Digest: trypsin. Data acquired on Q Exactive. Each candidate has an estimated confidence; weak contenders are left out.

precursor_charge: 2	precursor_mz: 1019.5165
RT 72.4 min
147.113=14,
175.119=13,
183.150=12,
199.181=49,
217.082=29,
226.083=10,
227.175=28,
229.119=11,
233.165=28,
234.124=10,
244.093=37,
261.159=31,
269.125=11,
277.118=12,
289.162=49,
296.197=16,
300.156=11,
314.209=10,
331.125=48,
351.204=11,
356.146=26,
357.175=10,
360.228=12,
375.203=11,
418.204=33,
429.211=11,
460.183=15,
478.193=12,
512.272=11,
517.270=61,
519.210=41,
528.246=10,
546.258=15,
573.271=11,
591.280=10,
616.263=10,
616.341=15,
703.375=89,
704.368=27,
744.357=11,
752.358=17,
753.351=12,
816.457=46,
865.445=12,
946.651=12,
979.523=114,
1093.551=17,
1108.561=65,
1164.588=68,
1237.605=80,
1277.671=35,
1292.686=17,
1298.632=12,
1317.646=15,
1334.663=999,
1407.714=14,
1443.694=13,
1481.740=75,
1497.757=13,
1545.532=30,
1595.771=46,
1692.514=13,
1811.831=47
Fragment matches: 175.119: y_1 | 199.181: a_2 | 217.082: int(SE) | 226.083: int(EN-H2O) | 227.175: b_2 | 229.119: int(VE) | 244.093: int(EN) | 289.162: y_3 | 296.197: b_3-H2O | 314.209: b_3 | 331.125: int(SEN) | 356.146: int(PEE) | 418.204: y_4 | 478.193: int(SENF) | 517.270: y_5 | 519.210: int(PEEY) | 616.341: y_6 | 703.375: y_7 | 704.368: b_6 | 816.457: y_8 | 979.523: y_9 | 1108.561: y_10 | 1237.605: y_11 | 1317.646: b_11-H2O | 1334.663: y_12 | 1481.740: y_13 | 1595.771: y_14 | 1811.831: y_16
Hits:
1) LLSENFPEEYISVVEGGR	0.99
Theoretical neutral mass: 2037.0055 Da
Precursor mass error: +6.4 ppm
Bond coverage: 15 of 17
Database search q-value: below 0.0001
Stretches of unproven order: none